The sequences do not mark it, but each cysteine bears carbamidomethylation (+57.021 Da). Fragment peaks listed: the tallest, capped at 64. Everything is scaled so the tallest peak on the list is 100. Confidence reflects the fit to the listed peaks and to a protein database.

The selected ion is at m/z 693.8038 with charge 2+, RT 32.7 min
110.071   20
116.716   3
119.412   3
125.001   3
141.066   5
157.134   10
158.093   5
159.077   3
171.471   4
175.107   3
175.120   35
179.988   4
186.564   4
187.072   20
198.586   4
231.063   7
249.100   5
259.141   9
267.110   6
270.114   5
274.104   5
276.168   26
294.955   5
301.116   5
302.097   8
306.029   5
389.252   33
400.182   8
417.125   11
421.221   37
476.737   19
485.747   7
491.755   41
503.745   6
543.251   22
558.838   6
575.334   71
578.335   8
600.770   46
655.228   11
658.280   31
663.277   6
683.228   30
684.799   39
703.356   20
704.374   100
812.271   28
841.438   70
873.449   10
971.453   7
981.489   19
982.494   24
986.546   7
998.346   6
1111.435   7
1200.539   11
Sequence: ADDDEHEWITR - near certain, 99%
Modifications: none
Chemical formula: C58H83N17O23
Precursor error: +6.0 ppm
Source protein: MORN repeat-containing protein 5 (MORN5, Q5VZ52)
Location: 146-156
Protein's organism: Homo sapiens
Precursor neutral mass: 1385.593 Da
Order not fixed by the main ion series: none
Ion assignments: 175.120 -> y1, 276.168 -> y2, 389.252 -> y3, 575.334 -> y4, 704.374 -> y5, 841.438 -> y6, 421.221 -> y6^2, 485.747 -> y7^2, 543.251 -> y8^2, 1200.539 -> y9, 600.770 -> y9^2, 658.280 -> y10^2, 187.072 -> b2, 302.097 -> b3, 417.125 -> b4, 683.228 -> b6, 812.271 -> b7, 998.346 -> b8, 1111.435 -> b9, 158.093 -> y1-NH3, 259.141 -> y2-NH3, 476.737 -> y7-H2O^2, 159.077 -> a2, 274.104 -> a3, 684.799 -> precursor-H2O^2, 231.063 -> int(DD), 249.100 -> int(EH-H2O), 267.110 -> int(EH), 110.071 -> imm H

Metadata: The sample was obtained from Homo sapiens. The fragments were produced by HCD.